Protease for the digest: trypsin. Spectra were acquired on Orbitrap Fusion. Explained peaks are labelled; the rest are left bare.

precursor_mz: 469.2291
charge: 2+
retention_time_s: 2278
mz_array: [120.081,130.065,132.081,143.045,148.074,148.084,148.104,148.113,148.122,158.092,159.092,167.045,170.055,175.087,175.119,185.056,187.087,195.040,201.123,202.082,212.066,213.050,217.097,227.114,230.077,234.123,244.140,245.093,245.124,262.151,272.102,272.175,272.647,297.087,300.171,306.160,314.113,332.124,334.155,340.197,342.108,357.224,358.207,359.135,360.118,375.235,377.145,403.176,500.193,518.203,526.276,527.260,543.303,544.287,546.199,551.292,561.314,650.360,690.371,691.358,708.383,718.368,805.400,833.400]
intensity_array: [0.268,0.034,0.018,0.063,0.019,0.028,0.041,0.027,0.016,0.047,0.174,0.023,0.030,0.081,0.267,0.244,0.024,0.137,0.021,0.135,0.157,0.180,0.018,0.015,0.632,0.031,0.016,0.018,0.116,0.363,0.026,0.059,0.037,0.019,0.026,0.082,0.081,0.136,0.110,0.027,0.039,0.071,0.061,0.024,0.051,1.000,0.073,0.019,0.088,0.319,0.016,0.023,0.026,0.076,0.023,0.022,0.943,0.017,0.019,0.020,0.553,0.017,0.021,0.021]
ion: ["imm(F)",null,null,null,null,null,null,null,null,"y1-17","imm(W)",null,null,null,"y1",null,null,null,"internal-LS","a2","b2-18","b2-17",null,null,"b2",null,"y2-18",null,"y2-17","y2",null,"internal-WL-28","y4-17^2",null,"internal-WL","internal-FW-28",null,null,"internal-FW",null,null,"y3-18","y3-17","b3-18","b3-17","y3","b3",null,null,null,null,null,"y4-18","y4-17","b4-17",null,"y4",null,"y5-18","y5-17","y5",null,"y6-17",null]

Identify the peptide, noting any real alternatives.
DNFWLSR, 0.99

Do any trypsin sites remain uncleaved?
No missed cleavages.

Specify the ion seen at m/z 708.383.
m/z 708.383 corresponds to y5, i.e. the last 5 residues (FWLSR), charge 1+.

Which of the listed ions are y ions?
y1, y2, y3, y4 and y5.